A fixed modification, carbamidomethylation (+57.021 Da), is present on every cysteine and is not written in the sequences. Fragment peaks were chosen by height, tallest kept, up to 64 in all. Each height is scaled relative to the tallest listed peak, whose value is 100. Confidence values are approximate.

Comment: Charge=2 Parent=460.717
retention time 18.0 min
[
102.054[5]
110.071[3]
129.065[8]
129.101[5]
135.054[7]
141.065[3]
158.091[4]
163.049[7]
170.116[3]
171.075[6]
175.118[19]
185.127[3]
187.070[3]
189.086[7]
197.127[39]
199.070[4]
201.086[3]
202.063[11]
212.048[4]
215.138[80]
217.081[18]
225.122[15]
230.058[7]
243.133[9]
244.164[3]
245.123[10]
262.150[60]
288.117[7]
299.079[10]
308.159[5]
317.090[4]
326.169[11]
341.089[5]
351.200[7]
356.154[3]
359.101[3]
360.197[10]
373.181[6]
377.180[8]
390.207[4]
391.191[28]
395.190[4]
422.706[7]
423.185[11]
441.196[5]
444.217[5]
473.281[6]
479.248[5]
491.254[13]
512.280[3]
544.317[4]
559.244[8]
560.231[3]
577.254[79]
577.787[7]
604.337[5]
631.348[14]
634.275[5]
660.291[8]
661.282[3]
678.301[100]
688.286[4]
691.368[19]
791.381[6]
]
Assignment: ELTDAESR - 0.99
Modifications: none; Calculated mass: 919.4247 Da; Matched intensity: 65%; Backbone bonds with an ion: 6 of 7; Protein match: Transcription factor EB (Tfeb, Q9R210); Position in protein: 220-227; Taxon: Mus musculus; Precursor neutral mass: 919.419 Da; Residues whose order the peaks leave open: D4-A5
Annotated peaks: 102.05 -> a1, 158.09 -> y1-NH3, 175.12 -> y1, 187.07 -> DA internal, 189.09 -> TD-CO internal, 199.07 -> TD-H2O internal, 201.09 -> AE internal, 215.14 -> a2, 217.08 -> TD internal, 225.12 -> b2-H2O, 243.13 -> b2, 245.12 -> y2-NH3, 262.15 -> y2, 288.12 -> TDA internal, 326.17 -> b3-H2O, 373.18 -> y3-H2O, 391.19 -> y3, 441.20 -> b4-H2O, 444.22 -> y4-H2O, 559.24 -> y5-H2O, 560.23 -> y5-NH3, 577.25 -> y5, 660.29 -> y6-H2O, 678.30 -> y6, 791.38 -> y7

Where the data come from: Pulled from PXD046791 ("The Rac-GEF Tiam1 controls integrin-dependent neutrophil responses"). Sample organism: Mus musculus. Sample conditions: material: neutrophils; treatment: fMLP; bait GST-Rac1-G15A; extract: GST-Rac1-G15A pull-down, high-pH reversed-phase fractions. Proteins were digested with trypsin. MS instrument: Orbitrap Fusion Lumos | fragmentation: HCD.